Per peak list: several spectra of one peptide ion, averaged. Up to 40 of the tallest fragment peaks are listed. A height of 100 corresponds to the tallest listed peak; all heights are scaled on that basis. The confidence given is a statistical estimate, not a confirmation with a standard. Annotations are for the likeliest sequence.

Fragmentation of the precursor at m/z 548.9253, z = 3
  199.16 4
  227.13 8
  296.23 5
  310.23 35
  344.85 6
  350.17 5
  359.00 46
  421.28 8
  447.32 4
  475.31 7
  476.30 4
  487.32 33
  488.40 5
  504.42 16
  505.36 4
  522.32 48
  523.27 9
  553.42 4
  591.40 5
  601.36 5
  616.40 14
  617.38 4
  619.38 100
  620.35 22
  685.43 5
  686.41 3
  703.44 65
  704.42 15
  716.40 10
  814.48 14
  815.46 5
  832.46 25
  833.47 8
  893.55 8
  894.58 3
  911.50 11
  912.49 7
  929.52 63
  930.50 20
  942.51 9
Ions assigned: 487.32 = y4, 616.40 = y5 +E, 703.44 = y6 +S, 832.46 = y7 +E, 929.52 = y8 +P, 310.23 = b3 +TAH, 522.32 = b5 +PD, 619.38 = b6 +P, 716.40 = b7 +P, 359.00 = b7^2, 942.51 = b9 +PE, 685.43 = y6-H2O, 814.48 = y7-H2O, 911.50 = y8-H2O, 553.42 = y10-H2O^2, 601.36 = b6-H2O, 591.40 = a6, 488.40 = y4+i, 523.27 = b5+i, 617.38 = y5+i, 620.35 = b6+i, 704.42 = y6+i, 833.47 = y7+i, 930.50 = y8+i
Leading candidate: TAHPDPPPESEQSPR
Confidence: secure
Monoisotopic mass: 1643.7540 Da; Bond coverage: 8 of 14; Order not fixed by the main ion series: T1-H3, P4-D5, Q12-R15

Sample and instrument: The material is from Zea mays. Acquired with HCD fragmentation. MS2 resolution: low (0.5 m/z tolerance).